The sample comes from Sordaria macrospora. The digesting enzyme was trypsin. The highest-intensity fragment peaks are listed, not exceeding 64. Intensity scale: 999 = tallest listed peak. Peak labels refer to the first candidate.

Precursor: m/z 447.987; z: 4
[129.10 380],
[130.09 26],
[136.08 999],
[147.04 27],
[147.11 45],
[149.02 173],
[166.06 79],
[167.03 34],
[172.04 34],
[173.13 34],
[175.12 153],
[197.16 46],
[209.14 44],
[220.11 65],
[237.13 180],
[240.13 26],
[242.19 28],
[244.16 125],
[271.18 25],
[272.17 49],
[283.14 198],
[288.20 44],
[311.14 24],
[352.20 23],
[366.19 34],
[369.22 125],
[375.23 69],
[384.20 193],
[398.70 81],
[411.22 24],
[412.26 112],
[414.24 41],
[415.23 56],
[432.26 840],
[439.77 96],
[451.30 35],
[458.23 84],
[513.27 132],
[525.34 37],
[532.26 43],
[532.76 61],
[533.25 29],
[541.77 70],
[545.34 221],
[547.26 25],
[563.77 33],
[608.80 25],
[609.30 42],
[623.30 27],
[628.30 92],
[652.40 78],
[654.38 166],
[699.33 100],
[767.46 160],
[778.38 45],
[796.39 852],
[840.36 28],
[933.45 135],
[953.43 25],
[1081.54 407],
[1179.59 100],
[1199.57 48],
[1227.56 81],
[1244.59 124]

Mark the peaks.
175.12 -> y1 +R, 288.20 -> y2 +L, 375.23 -> y3 +S, 432.26 -> y4 +G, 545.34 -> y5 +L, 242.19 -> b2 +KL, 1244.59 -> b10, 271.18 -> y2-NH3, 414.24 -> y4-H2O, 415.23 -> y4-NH3, 532.26 -> b9-H2O(2+), 1227.56 -> b10-NH3, 699.33 -> b12-NH3(2+), 136.08 -> Y immonium

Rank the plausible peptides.
KLKDHTDQDYLGSLR
Confidence: 99%
Probably mixed in: KIEIPAPK (2+, m/z 448.28): 147.11 -> y1, 244.16 -> y2, 412.26 -> y4, 525.34 -> y5, 652.40 -> b6, 654.38 -> y6, 767.46 -> y7